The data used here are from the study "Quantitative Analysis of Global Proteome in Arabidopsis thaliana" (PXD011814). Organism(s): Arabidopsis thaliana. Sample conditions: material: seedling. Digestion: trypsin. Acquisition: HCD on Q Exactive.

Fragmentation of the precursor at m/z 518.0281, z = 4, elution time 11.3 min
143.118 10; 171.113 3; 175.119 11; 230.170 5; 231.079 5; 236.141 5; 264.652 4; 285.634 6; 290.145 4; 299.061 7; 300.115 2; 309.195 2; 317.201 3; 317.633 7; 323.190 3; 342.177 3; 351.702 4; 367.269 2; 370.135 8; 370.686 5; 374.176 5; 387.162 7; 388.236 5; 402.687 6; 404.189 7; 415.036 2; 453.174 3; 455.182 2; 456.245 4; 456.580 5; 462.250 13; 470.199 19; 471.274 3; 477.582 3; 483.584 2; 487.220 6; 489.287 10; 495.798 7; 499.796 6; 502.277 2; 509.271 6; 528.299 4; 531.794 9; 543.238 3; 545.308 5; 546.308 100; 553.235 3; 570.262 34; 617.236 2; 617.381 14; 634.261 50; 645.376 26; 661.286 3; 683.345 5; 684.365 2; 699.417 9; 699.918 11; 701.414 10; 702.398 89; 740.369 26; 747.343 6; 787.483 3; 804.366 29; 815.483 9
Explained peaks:
m/z 175.119: y1
m/z 230.170: tag ion
m/z 489.287: b9(3+)
m/z 495.798: b4(2+)
m/z 661.286: y6
Proposed peptides:
1. [TMT6plex]-HK[TMT6plex]EHIAAYGEGNER | probable
Modifications: a TMT 6/10/11-plex tag on the N-terminus and a TMT 6/10/11-plex tag on K2
Molecular formula: C84[13C]8H143N25[15N]2O27
Calculated monoisotopic mass: 2068.0856 Da
Matched intensity: 5%
Neutral mass: 2068.083 Da